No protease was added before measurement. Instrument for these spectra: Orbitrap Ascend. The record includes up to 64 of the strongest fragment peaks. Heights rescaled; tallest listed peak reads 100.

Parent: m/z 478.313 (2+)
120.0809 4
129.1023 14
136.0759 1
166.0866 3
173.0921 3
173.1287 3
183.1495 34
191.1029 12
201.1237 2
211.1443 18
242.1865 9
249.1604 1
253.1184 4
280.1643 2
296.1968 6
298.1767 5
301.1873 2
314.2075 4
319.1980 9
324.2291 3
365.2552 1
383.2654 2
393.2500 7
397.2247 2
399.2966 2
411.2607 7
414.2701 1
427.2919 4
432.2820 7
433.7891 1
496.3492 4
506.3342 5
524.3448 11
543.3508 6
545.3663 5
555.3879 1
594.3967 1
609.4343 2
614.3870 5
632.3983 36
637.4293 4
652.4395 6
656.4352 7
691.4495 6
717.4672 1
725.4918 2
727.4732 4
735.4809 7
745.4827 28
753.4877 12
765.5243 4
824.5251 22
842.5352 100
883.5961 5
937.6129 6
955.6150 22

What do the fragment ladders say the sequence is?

Converting the precursor at m/z 478.313 (2+) to neutral mass gives 954.611 Da.

Beginning at water plus a proton (19.018), read the y ions from the C-terminus:
y2 191.1029: +172.0851 = a gap that could be A + T
y3 319.1980: +128.0951 = K
y4 432.2820: +113.0840 = L/I
y5 545.3663: +113.0843 = L/I
y6 632.3983: +87.0320 = S
y7 745.4827: +113.0844 = L/I
y8 842.5352: +97.0525 = P
Gap from the last y ion to MH+: 113.08 = L/I

For the b series, read from the N-terminus and start from a proton (1.007):
b2 211.1443: +210.1370 = a gap that could be L/I + P
b3 324.2291: +113.0848 = L/I
b4 411.2607: +87.0316 = S
b5 524.3448: +113.0841 = L/I
b6 637.4293: +113.0845 = L/I
b7 765.5243: +128.0950 = K
End of the b ladder to MH+ - H2O: 172.08 = a gap that could be A + T

The steps fix LPLSLLK<gap 172.0851>, where a mass stands for residues that they leave open. L is written for L/I.

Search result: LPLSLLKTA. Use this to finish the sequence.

172.0851 Da is TA, whose residues add up to 172.085.
Whole peptide: calculated 954.611 Da, measured 954.611.

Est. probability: 0.99
What each peak is: 173.0921 = y2-H2O | 173.1287 = int. LS-CO | 183.1495 = a2 | 191.1029 = y2 | 201.1237 = int. LS | 211.1443 = b2 | 242.1865 = int. LK | 280.1643 = int. PLS-H2O | 296.1968 = int. LSL-H2O | 298.1767 = int. PLS | 301.1873 = y3-H2O | 314.2075 = int. LSL | 319.1980 = y3 | 324.2291 = b3 | 383.2654 = b7++ | 393.2500 = b4-H2O | 411.2607 = b4 | 414.2701 = y4-H2O | 427.2919 = int. LSLL | 432.2820 = y4 | 433.7891 = b8++ | 496.3492 = a5 | 506.3342 = b5-H2O | 524.3448 = b5 | 545.3663 = y5 | 609.4343 = a6 | 614.3870 = y6-H2O | 632.3983 = y6 | 637.4293 = b6 | 652.4395 = int. PLSLLK | 727.4732 = y7-H2O | 745.4827 = y7 | 765.5243 = b7 | 824.5251 = y8-H2O | 842.5352 = y8 | 955.6150 = p